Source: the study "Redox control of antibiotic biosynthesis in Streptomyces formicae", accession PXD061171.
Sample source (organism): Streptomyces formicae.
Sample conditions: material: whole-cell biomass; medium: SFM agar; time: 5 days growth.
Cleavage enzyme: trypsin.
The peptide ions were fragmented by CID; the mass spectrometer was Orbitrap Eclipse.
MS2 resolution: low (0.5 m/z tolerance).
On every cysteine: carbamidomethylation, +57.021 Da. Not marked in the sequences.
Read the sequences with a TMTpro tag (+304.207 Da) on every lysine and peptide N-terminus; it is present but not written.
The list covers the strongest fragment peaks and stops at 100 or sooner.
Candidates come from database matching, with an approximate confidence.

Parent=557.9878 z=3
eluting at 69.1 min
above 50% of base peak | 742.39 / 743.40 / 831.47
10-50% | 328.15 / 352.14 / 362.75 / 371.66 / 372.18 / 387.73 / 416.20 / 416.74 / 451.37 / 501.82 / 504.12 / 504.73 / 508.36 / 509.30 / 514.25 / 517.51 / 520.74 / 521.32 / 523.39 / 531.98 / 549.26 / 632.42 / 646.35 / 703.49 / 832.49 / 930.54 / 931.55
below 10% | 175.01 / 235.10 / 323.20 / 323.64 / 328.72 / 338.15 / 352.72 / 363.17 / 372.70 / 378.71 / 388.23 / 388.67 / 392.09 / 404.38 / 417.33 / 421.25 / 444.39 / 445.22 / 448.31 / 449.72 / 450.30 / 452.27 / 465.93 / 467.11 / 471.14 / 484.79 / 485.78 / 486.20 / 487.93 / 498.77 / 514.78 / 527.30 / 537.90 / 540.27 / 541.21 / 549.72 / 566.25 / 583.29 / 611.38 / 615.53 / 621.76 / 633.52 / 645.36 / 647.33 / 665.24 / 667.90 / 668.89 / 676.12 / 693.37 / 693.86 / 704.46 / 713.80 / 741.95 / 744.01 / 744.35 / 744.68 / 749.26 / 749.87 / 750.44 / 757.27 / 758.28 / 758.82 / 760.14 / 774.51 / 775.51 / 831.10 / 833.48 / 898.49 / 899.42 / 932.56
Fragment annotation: 338.15 y2 +YR; 451.37 y3 +L; 508.36 y4 +G; 645.36 y5 +H; 742.39 y6 +P; 371.66 y6(2+); 421.25 y7(2+) +V; 898.49 y8 +G; 449.72 y8(2+); 520.74 y10(2+) +AA; 404.38 b1 +V; 517.51 b2 +L; 632.42 b3 +D; 703.49 b4 +A; 774.51 b5 +A; 387.73 b5(2+); 831.47 b6 +G; 416.20 b6(2+); 930.54 b7 +V; 514.25 b8(2+) +P; 611.38 b10(2+) +HG; 452.27 y3 iso1; 633.52 b3 iso1; 704.46 b4 iso1; 832.49 b6 iso1; 931.55 b7 iso1
Putative IDs:
* VLDAAGVPHGLYR, probability 0.99
PTMs: only the fixed ones
Error: -0.8 ppm
Intensity explained: 44%
Backbone bonds with an ion: 11 of 12
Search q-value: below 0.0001
Source protein: 3-polyprenyl-4-hydroxybenzoate carboxy-lyase UbiX (KY5_4602, A0A291QCW0)
Residues: 173-185
Species: Streptomyces formicae